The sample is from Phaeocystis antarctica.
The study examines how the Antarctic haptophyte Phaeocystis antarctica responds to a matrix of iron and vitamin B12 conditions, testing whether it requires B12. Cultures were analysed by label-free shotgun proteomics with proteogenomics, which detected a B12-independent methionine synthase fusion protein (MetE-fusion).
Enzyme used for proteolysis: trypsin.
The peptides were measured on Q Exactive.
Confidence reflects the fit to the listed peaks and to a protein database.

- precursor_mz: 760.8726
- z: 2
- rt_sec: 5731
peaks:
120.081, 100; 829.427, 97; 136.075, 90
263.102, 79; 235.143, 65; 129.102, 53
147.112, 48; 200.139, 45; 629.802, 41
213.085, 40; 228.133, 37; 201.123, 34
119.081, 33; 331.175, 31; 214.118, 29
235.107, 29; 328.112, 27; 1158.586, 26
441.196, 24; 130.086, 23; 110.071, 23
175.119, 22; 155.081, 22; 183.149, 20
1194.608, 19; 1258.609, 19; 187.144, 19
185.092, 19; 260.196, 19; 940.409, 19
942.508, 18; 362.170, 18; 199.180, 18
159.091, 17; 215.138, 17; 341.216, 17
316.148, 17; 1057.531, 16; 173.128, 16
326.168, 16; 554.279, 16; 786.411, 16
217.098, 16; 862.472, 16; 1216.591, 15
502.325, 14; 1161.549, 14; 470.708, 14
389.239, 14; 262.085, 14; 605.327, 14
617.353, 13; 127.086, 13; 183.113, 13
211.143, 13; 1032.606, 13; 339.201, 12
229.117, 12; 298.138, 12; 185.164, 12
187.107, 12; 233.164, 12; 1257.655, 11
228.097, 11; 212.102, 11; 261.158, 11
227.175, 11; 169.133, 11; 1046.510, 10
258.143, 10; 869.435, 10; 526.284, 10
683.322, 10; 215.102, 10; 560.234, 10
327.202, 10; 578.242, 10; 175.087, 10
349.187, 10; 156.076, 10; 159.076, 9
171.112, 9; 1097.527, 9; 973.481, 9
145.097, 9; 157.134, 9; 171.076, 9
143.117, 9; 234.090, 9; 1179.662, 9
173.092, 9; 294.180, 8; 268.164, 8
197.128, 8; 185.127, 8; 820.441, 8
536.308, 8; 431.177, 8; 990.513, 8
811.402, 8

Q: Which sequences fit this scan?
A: YVPDLM[+15.9949]SYFELK, 0.99

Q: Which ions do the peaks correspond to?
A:
- 147.112: y1
- 260.196: y2
- 389.239: y3
- 536.308: y4
- 786.411: y6
- 1046.510: y8
- 1161.549: y9
- 1258.609: y10
- 629.802: y10^2+
- 129.102: y1-18
- 130.086: y1-17
- 869.435: y7-64
- 1194.608: y10-64
- 235.143: a2
- 326.168: PDL internal
- 560.234: PDLM[+15.9949]S internal
- 120.081: imm F
- 136.075: imm Y